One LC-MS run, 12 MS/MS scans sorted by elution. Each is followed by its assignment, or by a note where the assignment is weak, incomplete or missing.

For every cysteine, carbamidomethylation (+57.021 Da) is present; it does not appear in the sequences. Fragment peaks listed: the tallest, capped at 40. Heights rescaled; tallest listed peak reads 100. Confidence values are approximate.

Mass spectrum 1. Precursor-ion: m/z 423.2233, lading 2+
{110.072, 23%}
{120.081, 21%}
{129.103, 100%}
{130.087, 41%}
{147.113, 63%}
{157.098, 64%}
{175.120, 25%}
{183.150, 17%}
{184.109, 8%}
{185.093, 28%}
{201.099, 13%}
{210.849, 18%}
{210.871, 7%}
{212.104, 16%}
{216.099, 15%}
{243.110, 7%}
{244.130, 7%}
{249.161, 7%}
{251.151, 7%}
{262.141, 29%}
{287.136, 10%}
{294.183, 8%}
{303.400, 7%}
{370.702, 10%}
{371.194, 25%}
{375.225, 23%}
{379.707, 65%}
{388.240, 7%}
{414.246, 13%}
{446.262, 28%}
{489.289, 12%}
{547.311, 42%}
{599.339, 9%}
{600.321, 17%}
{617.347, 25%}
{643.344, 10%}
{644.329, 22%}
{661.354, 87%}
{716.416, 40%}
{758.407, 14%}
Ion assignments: 129.103 = y1-H2O | 130.087 = y1-NH3 | 147.113 = y1 | 157.098 = a2 | 184.109 = PN-CO internal | 185.093 = b2 | 212.104 = PN internal | 216.099 = NT internal | 244.130 = y2-H2O | 262.141 = y2 | 287.136 = NTA internal | 370.702 = y7-H2O²⁺ | 371.194 = y7-NH3²⁺ | 375.225 = y3 | 379.707 = y7²⁺ | 446.262 = y4 | 547.311 = y5 | 643.344 = y6-H2O | 644.329 = y6-NH3 | 661.354 = y6 | 758.407 = y7
Putative peptide: SPNTALDK, probability 99%
Precursor mass error: +3.5 ppm; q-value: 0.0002

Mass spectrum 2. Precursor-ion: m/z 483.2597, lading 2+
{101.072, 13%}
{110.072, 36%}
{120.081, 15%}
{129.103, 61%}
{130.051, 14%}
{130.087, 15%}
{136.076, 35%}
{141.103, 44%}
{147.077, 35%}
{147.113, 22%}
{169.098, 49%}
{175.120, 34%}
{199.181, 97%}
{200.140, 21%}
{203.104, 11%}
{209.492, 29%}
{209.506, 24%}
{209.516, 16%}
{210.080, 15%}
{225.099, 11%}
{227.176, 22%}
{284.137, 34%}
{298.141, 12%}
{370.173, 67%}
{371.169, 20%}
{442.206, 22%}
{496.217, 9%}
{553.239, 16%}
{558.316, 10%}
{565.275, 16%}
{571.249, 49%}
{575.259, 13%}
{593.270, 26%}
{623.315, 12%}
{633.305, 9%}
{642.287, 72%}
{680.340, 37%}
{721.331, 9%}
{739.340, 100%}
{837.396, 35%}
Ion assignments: 101.072 = imm. Q | 110.072 = imm. H | 130.051 = y1-NH3 | 141.103 = PA-CO internal | 147.077 = y1 | 169.098 = PA internal | 199.181 = a2 | 225.099 = SH internal | 227.176 = b2 | 284.137 = y2 | 298.141 = PAE internal | 370.173 = y7²⁺ | 371.169 = y3 | 442.206 = y4 | 553.239 = y5-H2O | 571.249 = y5 | 593.270 = PAEASH internal | 642.287 = y6 | 721.331 = y7-H2O | 739.340 = y7
Putative peptide: LLPAEASHQ, probability 99%
Precursor mass error: +7.3 ppm; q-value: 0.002

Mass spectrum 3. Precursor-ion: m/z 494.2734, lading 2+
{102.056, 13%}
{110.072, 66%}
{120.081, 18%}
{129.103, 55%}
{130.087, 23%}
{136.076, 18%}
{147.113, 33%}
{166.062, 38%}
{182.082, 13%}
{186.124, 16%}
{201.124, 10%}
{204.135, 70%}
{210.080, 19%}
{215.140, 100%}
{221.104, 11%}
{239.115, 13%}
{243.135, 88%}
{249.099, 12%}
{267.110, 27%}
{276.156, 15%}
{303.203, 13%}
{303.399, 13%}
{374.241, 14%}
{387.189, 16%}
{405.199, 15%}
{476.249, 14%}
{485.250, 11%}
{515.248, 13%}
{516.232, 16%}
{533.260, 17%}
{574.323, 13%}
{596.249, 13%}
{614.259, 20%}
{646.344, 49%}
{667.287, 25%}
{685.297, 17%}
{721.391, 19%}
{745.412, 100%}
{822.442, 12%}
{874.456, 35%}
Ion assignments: 102.056 = imm. E | 129.103 = y1-H2O | 130.087 = y1-NH3 | 147.113 = y1 | 215.140 = a2 | 243.135 = b2 | 276.156 = y2 | 387.189 = y3-H2O | 405.199 = y3 | 515.248 = y4-H2O | 516.232 = y4-NH3 | 533.260 = y4 | 646.344 = y5 | 745.412 = y6 | 874.456 = y7
Putative peptide: LEVLQEEK, probability 99%
Precursor mass error: +3.9 ppm; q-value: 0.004

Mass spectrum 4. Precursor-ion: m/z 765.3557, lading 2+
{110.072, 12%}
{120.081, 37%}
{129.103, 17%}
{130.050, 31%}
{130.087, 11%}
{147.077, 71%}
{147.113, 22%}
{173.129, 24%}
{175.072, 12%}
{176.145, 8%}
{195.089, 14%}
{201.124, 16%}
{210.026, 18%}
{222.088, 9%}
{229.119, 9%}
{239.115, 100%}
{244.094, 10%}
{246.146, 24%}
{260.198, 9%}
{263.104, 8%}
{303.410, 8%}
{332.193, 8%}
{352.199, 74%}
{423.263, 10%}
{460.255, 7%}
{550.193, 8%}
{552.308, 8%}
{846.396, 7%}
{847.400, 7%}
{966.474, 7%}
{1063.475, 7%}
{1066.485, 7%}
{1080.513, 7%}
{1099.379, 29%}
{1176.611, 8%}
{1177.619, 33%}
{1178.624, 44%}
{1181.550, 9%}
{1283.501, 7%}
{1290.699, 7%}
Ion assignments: 129.103 = y1-H2O | 130.087 = y1-NH3 | 147.077 = a2 | 147.113 = y1 | 175.072 = b2 | 244.094 = b3-H2O | 260.198 = y2 | 423.263 = y3 | 552.308 = y4 | 966.474 = y7 | 1063.475 = y8-NH3 | 1080.513 = y8 | 1181.550 = y9
Putative peptide: SSSSTNNNWEYIK, probability 90%
Precursor mass error: +11.4 ppm; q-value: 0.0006

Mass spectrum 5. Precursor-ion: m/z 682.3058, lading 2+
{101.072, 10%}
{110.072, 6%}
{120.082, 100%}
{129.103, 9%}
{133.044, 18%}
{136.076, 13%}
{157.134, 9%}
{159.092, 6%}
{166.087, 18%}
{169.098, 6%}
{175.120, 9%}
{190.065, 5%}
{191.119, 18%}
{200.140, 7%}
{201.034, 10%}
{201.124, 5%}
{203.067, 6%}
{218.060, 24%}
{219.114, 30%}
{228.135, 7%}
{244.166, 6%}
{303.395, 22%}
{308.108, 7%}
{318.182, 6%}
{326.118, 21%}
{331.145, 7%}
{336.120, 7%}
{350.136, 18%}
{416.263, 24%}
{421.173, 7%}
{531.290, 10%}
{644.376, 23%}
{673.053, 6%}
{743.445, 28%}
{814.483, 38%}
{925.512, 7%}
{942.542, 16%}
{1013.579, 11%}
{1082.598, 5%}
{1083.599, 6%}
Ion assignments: 101.072 = imm. Q | 120.082 = imm. F | 133.044 = imm. C(cam) | 136.076 = imm. Y | 166.087 = y1 | 191.119 = a2 | 219.114 = b2 | 308.108 = y2-H2O | 318.182 = b3 | 326.118 = y2 | 331.145 = LGC internal | 336.120 = DGY internal
Putative peptide: AFVSQDGYLGCF, probability 60%

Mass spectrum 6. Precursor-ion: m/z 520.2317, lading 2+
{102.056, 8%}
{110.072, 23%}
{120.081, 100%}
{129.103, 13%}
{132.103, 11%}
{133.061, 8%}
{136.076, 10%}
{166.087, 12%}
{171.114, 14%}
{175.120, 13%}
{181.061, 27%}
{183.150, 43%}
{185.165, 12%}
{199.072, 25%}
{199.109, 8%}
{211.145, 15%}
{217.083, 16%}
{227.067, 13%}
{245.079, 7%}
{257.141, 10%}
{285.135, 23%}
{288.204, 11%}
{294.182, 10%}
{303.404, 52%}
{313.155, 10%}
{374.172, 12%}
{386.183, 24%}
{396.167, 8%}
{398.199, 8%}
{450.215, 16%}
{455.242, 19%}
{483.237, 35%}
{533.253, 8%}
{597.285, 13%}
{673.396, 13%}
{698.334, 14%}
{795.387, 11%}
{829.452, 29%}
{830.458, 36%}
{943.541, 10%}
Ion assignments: 102.056 = a1 | 110.072 = imm. H | 120.081 = imm. F | 166.087 = y1 | 217.083 = a2 | 227.067 = b2-H2O | 245.079 = b2 | 313.155 = y2 | 386.183 = TFH internal | 398.199 = y6²⁺ | 450.215 = y3 | 483.237 = PTFH internal | 533.253 = TFHF internal | 597.285 = y4 | 698.334 = y5 | 795.387 = y6
Putative peptide: EDPTFHFF, probability 99%
Precursor mass error: +4.0 ppm; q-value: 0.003

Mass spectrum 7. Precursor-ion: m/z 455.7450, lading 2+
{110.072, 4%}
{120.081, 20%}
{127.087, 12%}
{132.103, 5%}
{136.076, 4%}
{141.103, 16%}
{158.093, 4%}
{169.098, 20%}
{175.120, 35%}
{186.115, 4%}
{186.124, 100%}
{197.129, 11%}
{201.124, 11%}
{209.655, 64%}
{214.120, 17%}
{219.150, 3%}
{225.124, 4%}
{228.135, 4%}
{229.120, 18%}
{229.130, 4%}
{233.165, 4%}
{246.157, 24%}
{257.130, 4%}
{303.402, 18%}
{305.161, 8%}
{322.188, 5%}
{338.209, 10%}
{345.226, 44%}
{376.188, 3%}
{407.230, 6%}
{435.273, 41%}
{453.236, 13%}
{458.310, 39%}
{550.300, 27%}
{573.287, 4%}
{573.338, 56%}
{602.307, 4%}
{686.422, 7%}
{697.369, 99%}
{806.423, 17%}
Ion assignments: 120.081 = imm. F | 158.093 = y1-NH3 | 175.120 = y1 | 186.124 = a2 | 201.124 = DI-CO internal | 214.120 = b2 | 229.120 = DI internal | 305.161 = y2-NH3 | 322.188 = y2 | 376.188 = FDI internal | 435.273 = y3 | 550.300 = y4 | 697.369 = y5
Putative peptide: NVFDIFR, probability 99%
Precursor mass error: +5.0 ppm; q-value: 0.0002

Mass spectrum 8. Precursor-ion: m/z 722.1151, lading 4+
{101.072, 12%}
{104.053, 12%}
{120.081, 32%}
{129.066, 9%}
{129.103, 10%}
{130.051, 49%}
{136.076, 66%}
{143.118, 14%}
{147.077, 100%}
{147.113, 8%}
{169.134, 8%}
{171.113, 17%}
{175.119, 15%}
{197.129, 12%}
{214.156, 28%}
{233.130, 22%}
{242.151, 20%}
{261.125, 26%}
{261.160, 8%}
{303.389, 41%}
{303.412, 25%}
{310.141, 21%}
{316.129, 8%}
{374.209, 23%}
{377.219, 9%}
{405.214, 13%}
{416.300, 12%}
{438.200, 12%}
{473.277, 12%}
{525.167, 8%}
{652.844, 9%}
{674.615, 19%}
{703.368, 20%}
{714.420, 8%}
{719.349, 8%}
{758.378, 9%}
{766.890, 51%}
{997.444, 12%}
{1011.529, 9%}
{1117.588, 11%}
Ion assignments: 101.072 = a1 | 104.053 = imm. M | 136.076 = imm. Y | 175.119 = y1 | 214.156 = a2 | 242.151 = b2 | 374.209 = IPY internal | 416.300 = y3 | 473.277 = PYIV internal | 525.167 = MDYD internal | 652.844 = y10²⁺ | 714.420 = b6 | 719.349 = PYIVMD internal | 758.378 = y12-NH3²⁺ | 766.890 = y12²⁺
Putative peptide: QIPYIVMDYDIPMTVEQCRDKLR at M+2, probability 90%
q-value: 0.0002

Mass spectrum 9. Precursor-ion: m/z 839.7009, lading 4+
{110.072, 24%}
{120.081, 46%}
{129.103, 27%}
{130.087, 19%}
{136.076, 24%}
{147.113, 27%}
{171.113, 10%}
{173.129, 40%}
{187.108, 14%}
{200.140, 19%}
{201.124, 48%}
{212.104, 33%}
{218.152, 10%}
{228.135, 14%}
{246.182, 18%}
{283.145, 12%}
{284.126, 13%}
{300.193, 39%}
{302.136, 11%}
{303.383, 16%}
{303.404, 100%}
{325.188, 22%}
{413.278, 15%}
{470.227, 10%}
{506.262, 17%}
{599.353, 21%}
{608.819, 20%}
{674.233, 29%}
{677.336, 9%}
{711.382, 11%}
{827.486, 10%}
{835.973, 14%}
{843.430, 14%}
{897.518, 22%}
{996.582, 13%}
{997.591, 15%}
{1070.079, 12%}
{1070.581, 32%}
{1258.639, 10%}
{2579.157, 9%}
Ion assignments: 110.072 = imm. H | 129.103 = y1-H2O | 130.087 = y1-NH3 | 147.113 = y1 | 173.129 = a2 | 201.124 = b2 | 246.182 = y2 | 300.193 = b3 | 413.278 = b4 | 470.227 = PTGVD internal | 608.819 = b11²⁺ | 843.430 = b16²⁺ | 1070.079 = y19²⁺ | 1070.581 = y19²⁺ 13C
Putative peptide: SIVLLHACAHNPTGVDPTLEQWREISALVK at M+1, probability 60%

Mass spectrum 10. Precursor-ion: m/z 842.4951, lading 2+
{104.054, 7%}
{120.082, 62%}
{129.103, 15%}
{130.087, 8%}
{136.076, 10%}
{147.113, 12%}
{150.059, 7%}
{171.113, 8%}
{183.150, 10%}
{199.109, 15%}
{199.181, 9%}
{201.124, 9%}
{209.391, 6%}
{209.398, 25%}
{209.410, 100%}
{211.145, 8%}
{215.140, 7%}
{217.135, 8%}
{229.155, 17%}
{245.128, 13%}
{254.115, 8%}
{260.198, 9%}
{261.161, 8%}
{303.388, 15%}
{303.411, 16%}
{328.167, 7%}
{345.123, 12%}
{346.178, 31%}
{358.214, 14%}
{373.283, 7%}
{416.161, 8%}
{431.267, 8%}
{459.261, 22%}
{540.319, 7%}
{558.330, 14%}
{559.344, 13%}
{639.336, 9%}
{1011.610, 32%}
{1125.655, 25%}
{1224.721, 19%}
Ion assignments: 120.082 = imm. F | 129.103 = y1-H2O | 130.087 = y1-NH3 | 147.113 = y1 | 171.113 = a2 | 183.150 = PL-CO internal | 199.109 = b2 | 211.145 = PL internal | 217.135 = PF-CO internal | 245.128 = PF internal | 260.198 = y2 | 261.161 = FL internal | 328.167 = b3-H2O | 346.178 = b3 | 358.214 = PFL internal | 373.283 = y3 | 431.267 = a4 | 459.261 = b4 | 540.319 = b5-H2O | 558.330 = b5 | 559.344 = y5 | 639.336 = PLLEAD internal | 1011.610 = y9 | 1125.655 = y10 | 1224.721 = y11
Putative peptide: TPFLVNPLLEADILK at M+1, probability 99%
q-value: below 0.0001

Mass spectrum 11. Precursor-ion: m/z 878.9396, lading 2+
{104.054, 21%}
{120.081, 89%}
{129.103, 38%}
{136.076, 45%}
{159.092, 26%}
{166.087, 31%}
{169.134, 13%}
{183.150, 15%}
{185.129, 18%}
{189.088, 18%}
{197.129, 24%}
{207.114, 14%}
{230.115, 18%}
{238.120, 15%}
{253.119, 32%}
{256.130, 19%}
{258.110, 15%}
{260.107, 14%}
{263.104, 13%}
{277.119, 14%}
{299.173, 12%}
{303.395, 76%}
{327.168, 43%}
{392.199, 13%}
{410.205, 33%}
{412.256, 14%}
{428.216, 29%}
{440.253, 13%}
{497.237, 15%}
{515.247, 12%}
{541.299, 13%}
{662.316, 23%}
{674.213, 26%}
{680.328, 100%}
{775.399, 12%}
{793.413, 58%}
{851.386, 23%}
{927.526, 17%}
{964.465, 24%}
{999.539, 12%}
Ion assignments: 104.054 = imm. M | 120.081 = imm. F | 166.087 = y1 | 185.129 = b2 | 189.088 = TS internal | 230.115 = TGA internal | 238.120 = PTG-H2O internal | 253.119 = y2 | 256.130 = PTG internal | 258.110 = QE internal | 260.107 = MQ internal | 277.119 = EF internal | 327.168 = PTGA internal | 392.199 = FMI internal | 428.216 = PTGAT internal | 515.247 = PTGATS internal | 662.316 = y7-H2O | 680.328 = y7 | 775.399 = y8-H2O | 793.413 = y8 | 851.386 = b7 | 964.465 = b8
Putative peptide: LAMQEFMILPTGATSF, probability 90%
Precursor mass error: +4.0 ppm; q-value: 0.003

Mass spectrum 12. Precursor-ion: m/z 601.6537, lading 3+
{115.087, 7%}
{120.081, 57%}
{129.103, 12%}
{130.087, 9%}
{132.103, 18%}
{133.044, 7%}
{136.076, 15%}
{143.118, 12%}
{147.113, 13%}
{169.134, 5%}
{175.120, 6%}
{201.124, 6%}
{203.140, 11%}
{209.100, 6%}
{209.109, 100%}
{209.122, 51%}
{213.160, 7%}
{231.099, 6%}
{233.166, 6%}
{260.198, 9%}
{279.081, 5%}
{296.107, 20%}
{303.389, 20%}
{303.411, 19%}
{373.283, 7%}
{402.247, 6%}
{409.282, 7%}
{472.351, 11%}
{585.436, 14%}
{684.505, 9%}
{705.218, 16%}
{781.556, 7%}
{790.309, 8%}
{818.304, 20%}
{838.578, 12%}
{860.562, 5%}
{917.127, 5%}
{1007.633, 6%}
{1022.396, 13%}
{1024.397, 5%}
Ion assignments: 120.081 = imm. F | 129.103 = y1-H2O | 130.087 = y1-NH3 | 133.044 = a1 | 136.076 = imm. Y | 147.113 = y1 | 213.160 = VL internal | 260.198 = y2 | 296.107 = a2 | 373.283 = y3 | 409.282 = PVLV internal | 472.351 = y4 | 585.436 = y5 | 684.505 = y6 | 705.218 = b5 | 781.556 = y7 | 790.309 = a6 | 818.304 = b6 | 838.578 = y8 | 1022.396 = b8
Putative peptide: CYTEEIFGPVLVILK + a sodium ion in place of a proton (+21.982 Da) (site open), probability 90%

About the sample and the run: Biological source: Drosophila melanogaster. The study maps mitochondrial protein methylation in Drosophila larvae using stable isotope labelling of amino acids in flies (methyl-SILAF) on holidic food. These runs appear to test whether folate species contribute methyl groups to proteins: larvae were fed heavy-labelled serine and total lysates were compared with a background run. Peptides were produced with trypsin as the protease. Fragment ions were generated by HCD.